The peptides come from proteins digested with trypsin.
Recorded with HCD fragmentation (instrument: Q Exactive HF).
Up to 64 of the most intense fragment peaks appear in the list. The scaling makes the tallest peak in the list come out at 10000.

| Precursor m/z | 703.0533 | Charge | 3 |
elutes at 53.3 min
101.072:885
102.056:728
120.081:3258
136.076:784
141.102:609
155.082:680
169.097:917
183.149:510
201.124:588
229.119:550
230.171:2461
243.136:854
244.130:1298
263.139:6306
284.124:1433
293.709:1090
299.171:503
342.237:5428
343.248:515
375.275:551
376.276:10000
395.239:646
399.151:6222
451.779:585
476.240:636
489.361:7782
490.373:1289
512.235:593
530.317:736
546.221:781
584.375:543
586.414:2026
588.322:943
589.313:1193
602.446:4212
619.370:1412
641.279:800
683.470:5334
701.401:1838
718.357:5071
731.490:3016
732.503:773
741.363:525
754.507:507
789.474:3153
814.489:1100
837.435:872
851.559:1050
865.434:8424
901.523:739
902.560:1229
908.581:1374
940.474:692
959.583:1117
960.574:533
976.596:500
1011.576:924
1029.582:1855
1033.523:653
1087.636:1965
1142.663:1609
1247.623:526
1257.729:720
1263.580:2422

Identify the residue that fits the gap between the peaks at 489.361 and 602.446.
Delta = 113.085; match: leucine or isoleucine (L/I) (residue mass 113.084).

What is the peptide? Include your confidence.
(+229.16)-DMIEFPADDLELLK(+229.16)
Confidence: very high, 99%
Competing matches: none in contention

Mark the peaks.
| m/z | ion |
|---|---|
| 102.056 | immonium E |
| 120.081 | immonium F |
| 141.102 | internal PA-CO |
| 169.097 | internal PA |
| 201.124 | internal DL-CO |
| 229.119 | internal DL |
| 230.171 | whole tag |
| 243.136 | internal IE |
| 284.124 | internal PAD |
| 376.276 | y1 |
| 399.151 | internal PADD |
| 476.240 | b2 |
| 489.361 | y2 |
| 512.235 | internal PADDL |
| 588.322 | y13+++ |
| 602.446 | y3 |
| 641.279 | internal PADDLE |
| 718.357 | b4 |
| 731.490 | y4 |
| 837.435 | a5 |
| 865.434 | b5 |
| 1033.523 | b7 |
| 1263.580 | b9 |
Probably co-isolated: (+229.16)-LFVEALGQIGPAPPLK(+229.16) (3+), giving y3 586.414, y4 683.470, y5 754.507, b5 789.474, y6 851.559, b6 902.560, y7 908.581, b7 959.583, b8 1087.636